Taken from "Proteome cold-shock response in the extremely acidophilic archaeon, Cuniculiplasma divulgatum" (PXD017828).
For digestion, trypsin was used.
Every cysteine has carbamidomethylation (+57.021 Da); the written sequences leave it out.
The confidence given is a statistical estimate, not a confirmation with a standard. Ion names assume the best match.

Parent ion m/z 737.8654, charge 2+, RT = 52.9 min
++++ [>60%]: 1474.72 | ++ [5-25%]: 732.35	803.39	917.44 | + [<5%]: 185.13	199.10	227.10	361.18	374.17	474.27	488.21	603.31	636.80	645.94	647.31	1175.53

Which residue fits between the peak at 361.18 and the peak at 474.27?
The step is 113.09; leucine or isoleucine (L/I) has residue mass 113.08 and matches it.

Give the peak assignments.
185.13 [b2]; 361.18 [y3]; 374.17 [int. PEF]; 474.27 [y4]; 488.21 [int. PEFN]; 603.31 [y5]; 636.80 [y11-H2O²⁺]; 732.35 [y6]; 803.39 [y7]; 917.44 [y8]; 1175.53 [y10-H2O]; 1474.72 [precursor]

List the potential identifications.
- LAPEFNAEEIGER (near certain)